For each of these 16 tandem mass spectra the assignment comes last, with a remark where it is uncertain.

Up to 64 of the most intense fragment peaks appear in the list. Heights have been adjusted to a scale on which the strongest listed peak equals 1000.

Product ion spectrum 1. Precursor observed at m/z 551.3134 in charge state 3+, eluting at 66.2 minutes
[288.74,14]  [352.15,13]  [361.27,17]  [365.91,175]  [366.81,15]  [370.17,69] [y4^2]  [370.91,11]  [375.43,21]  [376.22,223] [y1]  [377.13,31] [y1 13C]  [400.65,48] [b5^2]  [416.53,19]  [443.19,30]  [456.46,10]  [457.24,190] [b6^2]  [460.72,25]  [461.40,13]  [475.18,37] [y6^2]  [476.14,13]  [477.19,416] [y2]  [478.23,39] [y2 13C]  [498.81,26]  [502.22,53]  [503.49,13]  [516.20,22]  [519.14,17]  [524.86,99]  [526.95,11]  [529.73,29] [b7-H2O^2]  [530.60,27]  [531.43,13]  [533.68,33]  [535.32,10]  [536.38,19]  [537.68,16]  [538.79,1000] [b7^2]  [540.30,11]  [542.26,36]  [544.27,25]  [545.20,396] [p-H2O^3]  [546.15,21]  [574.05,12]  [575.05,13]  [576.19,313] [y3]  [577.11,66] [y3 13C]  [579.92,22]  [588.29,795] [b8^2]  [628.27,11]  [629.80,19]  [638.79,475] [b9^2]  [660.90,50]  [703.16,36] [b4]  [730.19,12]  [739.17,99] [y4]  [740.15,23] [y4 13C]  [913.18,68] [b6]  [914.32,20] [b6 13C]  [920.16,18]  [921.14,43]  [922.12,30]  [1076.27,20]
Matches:
1) [TMT6plex]-QANC[Carbamidomethyl]PLYVTK[TMT6plex] (confidence 98%)
Modified residues: a TMT 6/10/11-plex tag on the N-terminus, carbamidomethylation on C4 and a TMT 6/10/11-plex tag on K10; Monoisotopic mass: 1650.9169 Da; Bond coverage: 6 of 9; Neutral mass: 1650.918 Da; Order not shown by the fragments: Q1-C4

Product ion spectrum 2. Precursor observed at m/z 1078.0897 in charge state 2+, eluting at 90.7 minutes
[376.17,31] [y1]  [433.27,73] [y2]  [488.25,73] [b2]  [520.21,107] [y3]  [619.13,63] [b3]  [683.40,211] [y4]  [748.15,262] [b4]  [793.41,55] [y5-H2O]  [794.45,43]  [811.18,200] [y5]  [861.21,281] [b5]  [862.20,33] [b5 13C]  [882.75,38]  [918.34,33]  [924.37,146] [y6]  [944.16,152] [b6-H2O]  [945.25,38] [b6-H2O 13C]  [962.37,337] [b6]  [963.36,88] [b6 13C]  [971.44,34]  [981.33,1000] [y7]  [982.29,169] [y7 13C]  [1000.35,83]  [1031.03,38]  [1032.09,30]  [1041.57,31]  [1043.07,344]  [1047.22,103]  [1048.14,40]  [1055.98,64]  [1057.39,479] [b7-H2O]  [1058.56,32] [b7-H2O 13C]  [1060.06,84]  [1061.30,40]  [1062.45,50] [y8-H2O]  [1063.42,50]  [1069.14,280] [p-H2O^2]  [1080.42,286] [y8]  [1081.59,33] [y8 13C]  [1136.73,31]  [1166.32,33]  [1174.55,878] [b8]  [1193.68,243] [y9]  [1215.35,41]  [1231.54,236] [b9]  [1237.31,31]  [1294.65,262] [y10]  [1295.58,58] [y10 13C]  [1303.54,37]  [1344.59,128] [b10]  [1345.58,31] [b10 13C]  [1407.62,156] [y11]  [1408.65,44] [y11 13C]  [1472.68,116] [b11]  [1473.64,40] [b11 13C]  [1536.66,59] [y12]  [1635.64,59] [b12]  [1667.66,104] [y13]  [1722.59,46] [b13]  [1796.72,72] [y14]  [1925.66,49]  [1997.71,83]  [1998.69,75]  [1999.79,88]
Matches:
1) [TMT6plex]-EEMELTLVGLQYSGK[TMT6plex] (confidence 99%)
Modified residues: a TMT 6/10/11-plex tag on the N-terminus and a TMT 6/10/11-plex tag on K15; Monoisotopic mass: 2154.1648 Da; Bond coverage: 14 of 14; Neutral mass: 2154.165 Da; Order not shown by the fragments: none

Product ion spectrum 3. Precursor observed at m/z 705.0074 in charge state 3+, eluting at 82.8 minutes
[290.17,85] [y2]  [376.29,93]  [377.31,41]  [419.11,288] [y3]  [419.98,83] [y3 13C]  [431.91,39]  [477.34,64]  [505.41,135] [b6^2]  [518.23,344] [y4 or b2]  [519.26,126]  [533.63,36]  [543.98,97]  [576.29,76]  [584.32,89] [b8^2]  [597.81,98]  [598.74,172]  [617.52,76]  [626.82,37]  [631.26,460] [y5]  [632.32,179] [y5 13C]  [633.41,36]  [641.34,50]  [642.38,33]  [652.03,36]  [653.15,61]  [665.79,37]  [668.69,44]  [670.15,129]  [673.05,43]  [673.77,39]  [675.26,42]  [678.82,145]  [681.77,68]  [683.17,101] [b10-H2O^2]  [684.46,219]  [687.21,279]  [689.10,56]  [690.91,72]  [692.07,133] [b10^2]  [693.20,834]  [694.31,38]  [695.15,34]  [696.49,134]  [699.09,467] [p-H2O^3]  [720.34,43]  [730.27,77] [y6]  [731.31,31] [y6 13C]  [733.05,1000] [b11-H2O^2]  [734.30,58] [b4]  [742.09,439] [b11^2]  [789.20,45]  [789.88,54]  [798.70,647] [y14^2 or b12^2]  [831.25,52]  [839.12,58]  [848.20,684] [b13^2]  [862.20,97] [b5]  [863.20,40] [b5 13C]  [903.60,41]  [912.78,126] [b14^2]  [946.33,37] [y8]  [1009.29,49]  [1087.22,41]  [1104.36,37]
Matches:
1) [TMT6plex]-QC[Carbamidomethyl]TDQFGTDTVLVEDR (confidence 99%)
Modified residues: a TMT 6/10/11-plex tag on the N-terminus and carbamidomethylation on C2; Monoisotopic mass: 2111.9996 Da; Bond coverage: 8 of 15; Neutral mass: 2112.000 Da; Order not shown by the fragments: Q1-D4, G7-T8, D9-T10, L12-V13, D15-R16

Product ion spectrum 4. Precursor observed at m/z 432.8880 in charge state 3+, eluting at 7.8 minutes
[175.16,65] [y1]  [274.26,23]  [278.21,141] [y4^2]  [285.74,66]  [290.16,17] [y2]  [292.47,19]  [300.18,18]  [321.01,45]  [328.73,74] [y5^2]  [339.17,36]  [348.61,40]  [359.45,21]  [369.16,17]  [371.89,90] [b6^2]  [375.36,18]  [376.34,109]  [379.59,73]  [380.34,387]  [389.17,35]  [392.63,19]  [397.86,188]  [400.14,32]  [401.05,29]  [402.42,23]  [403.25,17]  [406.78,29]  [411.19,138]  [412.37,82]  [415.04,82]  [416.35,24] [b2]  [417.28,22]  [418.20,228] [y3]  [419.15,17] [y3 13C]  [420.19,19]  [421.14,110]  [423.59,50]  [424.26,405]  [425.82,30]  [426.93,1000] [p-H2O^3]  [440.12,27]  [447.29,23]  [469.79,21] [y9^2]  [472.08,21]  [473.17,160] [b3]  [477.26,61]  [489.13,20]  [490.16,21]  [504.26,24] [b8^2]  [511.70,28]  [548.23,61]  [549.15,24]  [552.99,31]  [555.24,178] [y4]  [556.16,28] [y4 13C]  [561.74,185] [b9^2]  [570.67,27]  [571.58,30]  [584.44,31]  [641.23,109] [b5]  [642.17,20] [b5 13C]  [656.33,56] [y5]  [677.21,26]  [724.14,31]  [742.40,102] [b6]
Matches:
1) [TMT6plex]-EGGPATHQDR (confidence 99%)
Modified residues: a TMT 6/10/11-plex tag on the N-terminus; Monoisotopic mass: 1295.6421 Da; Bond coverage: 8 of 9; Neutral mass: 1295.642 Da; Order not shown by the fragments: P4-A5

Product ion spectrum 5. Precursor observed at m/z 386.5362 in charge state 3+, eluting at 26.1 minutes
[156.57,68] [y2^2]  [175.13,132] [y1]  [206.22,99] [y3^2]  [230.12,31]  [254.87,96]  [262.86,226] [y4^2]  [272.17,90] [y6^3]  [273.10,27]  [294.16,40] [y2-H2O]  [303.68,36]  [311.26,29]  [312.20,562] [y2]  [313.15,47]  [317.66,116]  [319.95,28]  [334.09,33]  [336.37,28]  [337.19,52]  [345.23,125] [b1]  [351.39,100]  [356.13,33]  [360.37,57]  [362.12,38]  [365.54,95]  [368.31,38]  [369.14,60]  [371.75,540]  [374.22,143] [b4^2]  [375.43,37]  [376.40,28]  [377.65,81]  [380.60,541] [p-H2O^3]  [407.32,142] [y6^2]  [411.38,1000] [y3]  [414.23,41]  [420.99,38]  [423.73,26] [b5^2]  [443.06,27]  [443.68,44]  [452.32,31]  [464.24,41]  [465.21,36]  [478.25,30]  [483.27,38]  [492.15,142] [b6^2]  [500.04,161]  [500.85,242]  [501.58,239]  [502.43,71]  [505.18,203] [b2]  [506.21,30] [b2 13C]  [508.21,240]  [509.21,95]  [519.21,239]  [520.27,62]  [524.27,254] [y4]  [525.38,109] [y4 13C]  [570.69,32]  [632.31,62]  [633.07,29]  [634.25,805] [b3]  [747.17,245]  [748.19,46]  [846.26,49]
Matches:
1) [TMT6plex]-DC[Carbamidomethyl]ELVHR (confidence 99%)
Modified residues: a TMT 6/10/11-plex tag on the N-terminus and carbamidomethylation on C2; Monoisotopic mass: 1156.5862 Da; Bond coverage: 6 of 6; Neutral mass: 1156.587 Da; Order not shown by the fragments: none

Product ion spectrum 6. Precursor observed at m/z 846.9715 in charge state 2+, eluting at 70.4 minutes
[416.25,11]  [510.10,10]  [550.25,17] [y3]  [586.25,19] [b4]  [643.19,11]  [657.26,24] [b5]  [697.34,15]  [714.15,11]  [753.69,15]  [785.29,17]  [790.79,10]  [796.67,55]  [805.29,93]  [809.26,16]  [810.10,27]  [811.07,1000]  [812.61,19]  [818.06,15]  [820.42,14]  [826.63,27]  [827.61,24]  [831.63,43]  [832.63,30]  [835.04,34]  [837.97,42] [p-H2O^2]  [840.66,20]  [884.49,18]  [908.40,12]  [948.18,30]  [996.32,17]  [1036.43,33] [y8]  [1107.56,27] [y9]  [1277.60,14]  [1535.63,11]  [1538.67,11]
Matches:
1) [TMT6plex]-GEGIAGAVC[Carbamidomethyl]VSSK[TMT6plex] (confidence 90%)
Modified residues: a TMT 6/10/11-plex tag on the N-terminus, carbamidomethylation on C9 and a TMT 6/10/11-plex tag on K13; Monoisotopic mass: 1691.9282 Da; Bond coverage: 3 of 12; Neutral mass: 1691.928 Da; Order not shown by the fragments: G1-I4, G6-V10, S11-K13

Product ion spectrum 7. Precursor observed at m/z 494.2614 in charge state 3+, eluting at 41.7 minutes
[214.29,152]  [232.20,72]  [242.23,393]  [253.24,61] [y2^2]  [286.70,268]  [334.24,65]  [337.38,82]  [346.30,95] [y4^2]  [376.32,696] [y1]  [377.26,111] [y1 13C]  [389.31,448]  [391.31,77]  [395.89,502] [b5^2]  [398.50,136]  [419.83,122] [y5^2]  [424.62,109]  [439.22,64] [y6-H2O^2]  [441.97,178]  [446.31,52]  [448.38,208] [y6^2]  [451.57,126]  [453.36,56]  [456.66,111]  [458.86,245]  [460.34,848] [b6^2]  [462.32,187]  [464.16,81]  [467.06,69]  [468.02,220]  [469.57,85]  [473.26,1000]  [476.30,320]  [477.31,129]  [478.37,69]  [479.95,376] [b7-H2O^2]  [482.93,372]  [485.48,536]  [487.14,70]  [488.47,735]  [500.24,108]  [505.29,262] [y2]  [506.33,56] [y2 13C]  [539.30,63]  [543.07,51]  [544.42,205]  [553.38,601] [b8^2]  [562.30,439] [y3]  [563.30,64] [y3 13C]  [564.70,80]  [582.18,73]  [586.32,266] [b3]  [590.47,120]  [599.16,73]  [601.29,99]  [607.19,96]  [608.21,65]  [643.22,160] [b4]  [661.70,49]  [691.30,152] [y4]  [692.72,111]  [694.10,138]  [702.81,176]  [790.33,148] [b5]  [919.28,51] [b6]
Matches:
1) [TMT6plex]-DLQGM[Oxidation]EGEK[TMT6plex] (confidence 98%)
Modified residues: a TMT 6/10/11-plex tag on the N-terminus, oxidation on M5 and a TMT 6/10/11-plex tag on K9; Monoisotopic mass: 1479.7645 Da; Bond coverage: 6 of 8; Neutral mass: 1479.762 Da; Order not shown by the fragments: D1-Q3

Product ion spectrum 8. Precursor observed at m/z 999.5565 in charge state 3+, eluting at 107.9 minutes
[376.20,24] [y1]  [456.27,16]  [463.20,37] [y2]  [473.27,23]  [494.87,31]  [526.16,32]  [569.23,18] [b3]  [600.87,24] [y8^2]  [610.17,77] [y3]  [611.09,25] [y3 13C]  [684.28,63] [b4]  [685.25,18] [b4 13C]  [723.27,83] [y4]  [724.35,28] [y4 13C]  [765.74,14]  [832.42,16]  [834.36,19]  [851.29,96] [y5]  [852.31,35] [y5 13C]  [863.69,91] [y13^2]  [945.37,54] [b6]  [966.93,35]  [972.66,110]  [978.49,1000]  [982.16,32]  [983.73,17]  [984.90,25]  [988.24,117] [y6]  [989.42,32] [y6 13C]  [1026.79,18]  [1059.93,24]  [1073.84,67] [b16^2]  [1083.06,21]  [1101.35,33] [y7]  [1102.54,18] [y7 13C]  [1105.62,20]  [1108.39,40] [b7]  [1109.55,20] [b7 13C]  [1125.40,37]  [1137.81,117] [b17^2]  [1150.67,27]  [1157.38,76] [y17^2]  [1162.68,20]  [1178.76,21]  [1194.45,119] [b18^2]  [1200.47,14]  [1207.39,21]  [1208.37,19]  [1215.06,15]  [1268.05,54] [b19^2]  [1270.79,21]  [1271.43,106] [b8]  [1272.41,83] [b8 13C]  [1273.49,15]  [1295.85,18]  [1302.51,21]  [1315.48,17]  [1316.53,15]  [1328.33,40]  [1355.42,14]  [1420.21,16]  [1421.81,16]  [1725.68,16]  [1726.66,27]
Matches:
1) [TMT6plex]-IIIDNM[Oxidation]YYPVTLDVLHQIFSK[TMT6plex] (confidence 99%)
Modified residues: a TMT 6/10/11-plex tag on the N-terminus, oxidation on M6 and a TMT 6/10/11-plex tag on K21; Monoisotopic mass: 2995.6498 Da; Bond coverage: 13 of 20; Neutral mass: 2995.648 Da; Order not shown by the fragments: I1-I3, N5-M6, P9-D13

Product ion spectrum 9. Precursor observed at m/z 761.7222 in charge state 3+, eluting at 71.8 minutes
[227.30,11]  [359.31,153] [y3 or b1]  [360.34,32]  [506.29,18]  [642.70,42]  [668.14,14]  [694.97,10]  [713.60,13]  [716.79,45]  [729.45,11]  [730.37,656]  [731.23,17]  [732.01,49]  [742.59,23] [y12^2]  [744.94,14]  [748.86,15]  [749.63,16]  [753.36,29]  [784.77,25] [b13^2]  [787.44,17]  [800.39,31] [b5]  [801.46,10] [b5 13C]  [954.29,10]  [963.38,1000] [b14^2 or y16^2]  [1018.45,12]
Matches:
1) [TMT6plex]-EAPLC[Carbamidomethyl]PPAEC[Carbamidomethyl]AAAK[TMT6plex]PEN (confidence 90%)
Modified residues: a TMT 6/10/11-plex tag on the N-terminus, carbamidomethylation on C5, carbamidomethylation on C10 and a TMT 6/10/11-plex tag on K14; Monoisotopic mass: 2282.1441 Da; Bond coverage: 2 of 16; Neutral mass: 2282.145 Da; Order not shown by the fragments: E1-C5, P6-A13, K14-N17

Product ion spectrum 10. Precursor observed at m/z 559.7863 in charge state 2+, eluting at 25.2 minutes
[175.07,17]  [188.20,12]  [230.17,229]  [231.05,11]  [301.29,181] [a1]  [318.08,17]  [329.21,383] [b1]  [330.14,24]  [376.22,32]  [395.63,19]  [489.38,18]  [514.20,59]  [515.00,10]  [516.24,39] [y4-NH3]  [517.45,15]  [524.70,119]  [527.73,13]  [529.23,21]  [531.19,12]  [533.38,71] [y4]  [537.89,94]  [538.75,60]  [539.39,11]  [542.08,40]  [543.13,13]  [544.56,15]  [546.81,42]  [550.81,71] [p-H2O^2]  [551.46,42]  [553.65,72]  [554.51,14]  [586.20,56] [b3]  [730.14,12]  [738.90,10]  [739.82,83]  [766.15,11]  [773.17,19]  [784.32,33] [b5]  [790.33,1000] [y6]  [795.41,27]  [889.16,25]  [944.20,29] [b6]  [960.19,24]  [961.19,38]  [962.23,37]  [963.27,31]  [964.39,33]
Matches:
1) [TMT6plex]-VPC[Carbamidomethyl]PTC[Carbamidomethyl]R (confidence 80%)
2) something unlisted (confidence 20%)
Neutral mass: 1117.558 Da

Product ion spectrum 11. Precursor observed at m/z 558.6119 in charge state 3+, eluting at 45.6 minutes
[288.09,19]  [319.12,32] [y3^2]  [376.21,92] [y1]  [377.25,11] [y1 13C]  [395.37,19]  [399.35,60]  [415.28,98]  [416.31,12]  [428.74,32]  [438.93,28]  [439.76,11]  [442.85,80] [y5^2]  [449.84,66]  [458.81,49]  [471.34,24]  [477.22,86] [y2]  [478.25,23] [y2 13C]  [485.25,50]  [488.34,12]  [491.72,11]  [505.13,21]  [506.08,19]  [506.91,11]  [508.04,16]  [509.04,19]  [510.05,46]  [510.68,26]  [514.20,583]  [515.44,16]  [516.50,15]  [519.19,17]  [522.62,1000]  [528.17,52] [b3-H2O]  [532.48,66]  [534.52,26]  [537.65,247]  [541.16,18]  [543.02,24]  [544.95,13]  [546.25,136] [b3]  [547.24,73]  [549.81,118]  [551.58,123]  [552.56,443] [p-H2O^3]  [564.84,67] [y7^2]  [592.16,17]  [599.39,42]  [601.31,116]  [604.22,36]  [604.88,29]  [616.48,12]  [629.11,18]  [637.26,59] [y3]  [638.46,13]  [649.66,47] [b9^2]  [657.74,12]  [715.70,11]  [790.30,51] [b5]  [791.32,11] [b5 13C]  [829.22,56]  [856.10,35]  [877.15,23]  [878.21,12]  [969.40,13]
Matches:
1) [TMT6plex]-C[Carbamidomethyl]GVPFSC[Carbamidomethyl]C[Carbamidomethyl]TK[TMT6plex] (confidence 99%)
Modified residues: a TMT 6/10/11-plex tag on the N-terminus, carbamidomethylation on C1, carbamidomethylation on C7, carbamidomethylation on C8 and a TMT 6/10/11-plex tag on K10; Monoisotopic mass: 1672.8141 Da; Bond coverage: 5 of 9; Neutral mass: 1672.814 Da; Order not shown by the fragments: C1-V3, P4-F5, S6-C7

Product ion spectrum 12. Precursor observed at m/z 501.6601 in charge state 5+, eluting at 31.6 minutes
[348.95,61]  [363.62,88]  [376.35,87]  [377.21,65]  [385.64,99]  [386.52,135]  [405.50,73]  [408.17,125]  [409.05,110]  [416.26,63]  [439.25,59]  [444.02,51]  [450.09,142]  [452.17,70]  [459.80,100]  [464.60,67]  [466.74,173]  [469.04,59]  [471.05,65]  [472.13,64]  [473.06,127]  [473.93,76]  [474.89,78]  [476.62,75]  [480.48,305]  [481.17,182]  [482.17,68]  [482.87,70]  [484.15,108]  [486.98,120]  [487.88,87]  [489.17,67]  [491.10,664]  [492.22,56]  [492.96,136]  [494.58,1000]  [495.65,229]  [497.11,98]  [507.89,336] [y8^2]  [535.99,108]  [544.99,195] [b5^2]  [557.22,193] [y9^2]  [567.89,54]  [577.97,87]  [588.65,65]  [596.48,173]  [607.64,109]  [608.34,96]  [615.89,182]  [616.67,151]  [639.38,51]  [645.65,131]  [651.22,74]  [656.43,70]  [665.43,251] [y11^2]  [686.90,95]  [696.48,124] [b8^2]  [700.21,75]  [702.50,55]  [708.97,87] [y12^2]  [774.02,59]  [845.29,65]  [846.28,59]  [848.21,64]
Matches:
1) [TMT6plex]-K[TMT6plex]VEWSSDTVDNEHMGRR (confidence 99%)
Modified residues: a TMT 6/10/11-plex tag on the N-terminus and a TMT 6/10/11-plex tag on K1; Monoisotopic mass: 2503.2643 Da; Bond coverage: 4 of 16; Neutral mass: 2503.264 Da; Order not shown by the fragments: K1-S5, D7-T8, D10-R17

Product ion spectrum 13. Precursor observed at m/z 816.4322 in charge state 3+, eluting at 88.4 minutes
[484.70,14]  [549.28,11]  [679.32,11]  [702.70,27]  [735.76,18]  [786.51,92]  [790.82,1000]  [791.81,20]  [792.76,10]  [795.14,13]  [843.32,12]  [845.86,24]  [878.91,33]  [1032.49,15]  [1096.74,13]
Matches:
1) [TMT6plex]-DPNAYPQEHLYVMVNAK[TMT6plex] (confidence 60%)
2) something unlisted (confidence 40%)
Neutral mass: 2446.275 Da

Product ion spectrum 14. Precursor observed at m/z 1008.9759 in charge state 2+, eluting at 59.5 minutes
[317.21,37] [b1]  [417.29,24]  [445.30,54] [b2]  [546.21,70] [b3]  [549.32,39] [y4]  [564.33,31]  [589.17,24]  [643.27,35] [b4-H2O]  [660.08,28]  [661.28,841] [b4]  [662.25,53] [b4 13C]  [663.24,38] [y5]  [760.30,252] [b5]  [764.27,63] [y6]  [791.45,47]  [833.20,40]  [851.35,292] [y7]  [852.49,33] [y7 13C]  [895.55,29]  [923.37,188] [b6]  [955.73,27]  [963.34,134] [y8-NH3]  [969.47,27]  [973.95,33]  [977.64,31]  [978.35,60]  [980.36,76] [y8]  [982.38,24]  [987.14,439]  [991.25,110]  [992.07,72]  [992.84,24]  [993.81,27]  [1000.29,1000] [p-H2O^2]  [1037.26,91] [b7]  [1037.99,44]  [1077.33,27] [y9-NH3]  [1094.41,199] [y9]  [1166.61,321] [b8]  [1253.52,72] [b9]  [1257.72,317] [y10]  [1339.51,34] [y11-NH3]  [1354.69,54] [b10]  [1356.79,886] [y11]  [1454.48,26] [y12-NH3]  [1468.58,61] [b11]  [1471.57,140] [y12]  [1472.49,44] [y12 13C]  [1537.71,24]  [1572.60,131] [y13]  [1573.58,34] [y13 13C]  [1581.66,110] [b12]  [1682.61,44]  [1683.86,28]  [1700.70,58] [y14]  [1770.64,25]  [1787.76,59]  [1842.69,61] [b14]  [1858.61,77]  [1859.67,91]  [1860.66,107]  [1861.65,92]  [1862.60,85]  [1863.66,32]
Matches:
1) [TMT6plex]-SQTDVYNESTNLTC[Carbamidomethyl]R (confidence 99%)
Modified residues: a TMT 6/10/11-plex tag on the N-terminus and carbamidomethylation on C14; Monoisotopic mass: 2015.9421 Da; Bond coverage: 13 of 14; Neutral mass: 2015.937 Da; Order not shown by the fragments: T13-C14

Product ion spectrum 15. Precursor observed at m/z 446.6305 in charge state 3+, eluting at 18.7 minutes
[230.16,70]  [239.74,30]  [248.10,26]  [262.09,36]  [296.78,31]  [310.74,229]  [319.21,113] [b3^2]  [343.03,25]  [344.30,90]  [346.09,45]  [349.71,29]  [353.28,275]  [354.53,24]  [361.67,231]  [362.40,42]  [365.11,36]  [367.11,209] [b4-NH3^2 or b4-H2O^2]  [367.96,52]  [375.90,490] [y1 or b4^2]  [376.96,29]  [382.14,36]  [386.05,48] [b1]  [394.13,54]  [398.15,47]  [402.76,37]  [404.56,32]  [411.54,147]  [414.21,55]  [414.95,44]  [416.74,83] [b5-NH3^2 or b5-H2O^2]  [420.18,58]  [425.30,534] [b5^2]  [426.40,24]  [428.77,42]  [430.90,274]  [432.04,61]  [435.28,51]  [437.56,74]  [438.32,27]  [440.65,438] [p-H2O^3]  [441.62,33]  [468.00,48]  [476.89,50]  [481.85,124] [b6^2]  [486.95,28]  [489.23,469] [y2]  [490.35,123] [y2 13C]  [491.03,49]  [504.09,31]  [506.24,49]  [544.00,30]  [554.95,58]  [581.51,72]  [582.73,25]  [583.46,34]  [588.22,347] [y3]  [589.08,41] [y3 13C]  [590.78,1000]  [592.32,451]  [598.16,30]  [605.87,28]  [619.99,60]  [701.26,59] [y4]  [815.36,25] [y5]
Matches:
1) [TMT6plex]-RHNIVLK[TMT6plex] (confidence 99%)
Modified residues: a TMT 6/10/11-plex tag on the N-terminus and a TMT 6/10/11-plex tag on K7; Monoisotopic mass: 1336.8709 Da; Bond coverage: 6 of 6; Neutral mass: 1336.870 Da; Order not shown by the fragments: none

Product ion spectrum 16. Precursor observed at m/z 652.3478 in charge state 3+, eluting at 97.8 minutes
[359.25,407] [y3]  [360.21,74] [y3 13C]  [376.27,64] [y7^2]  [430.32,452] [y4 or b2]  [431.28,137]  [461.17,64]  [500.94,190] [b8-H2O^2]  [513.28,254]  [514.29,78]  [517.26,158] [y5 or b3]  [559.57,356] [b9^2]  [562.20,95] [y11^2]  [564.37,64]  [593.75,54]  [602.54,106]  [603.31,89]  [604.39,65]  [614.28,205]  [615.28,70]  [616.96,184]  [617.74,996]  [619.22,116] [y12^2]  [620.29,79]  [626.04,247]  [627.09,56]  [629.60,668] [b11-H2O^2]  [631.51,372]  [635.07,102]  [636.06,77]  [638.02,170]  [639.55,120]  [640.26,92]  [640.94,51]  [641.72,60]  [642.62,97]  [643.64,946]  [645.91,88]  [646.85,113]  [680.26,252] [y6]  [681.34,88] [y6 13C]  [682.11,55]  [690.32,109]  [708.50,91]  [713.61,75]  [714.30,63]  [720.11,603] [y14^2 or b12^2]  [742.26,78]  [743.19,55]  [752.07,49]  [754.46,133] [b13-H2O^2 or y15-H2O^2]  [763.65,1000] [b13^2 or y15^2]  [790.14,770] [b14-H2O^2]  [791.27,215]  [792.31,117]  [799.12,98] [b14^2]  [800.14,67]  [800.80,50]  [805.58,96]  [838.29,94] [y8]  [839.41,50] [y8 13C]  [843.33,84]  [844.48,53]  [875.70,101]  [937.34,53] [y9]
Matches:
1) [TMT6plex]-LSSSDLSVVSAYSAPSR (confidence 99%)
Modified residues: a TMT 6/10/11-plex tag on the N-terminus; Monoisotopic mass: 1954.0210 Da; Bond coverage: 7 of 16; Neutral mass: 1954.022 Da; Order not shown by the fragments: L1-D5, S7-V8, Y12-A14, P15-R17

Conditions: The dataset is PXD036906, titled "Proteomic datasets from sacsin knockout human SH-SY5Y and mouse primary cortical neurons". Species of origin: Mus musculus. The digest was prepared with trypsin. Fragmentation was carried out by CID. The fragment scans are low resolution (about ±0.5 m/z).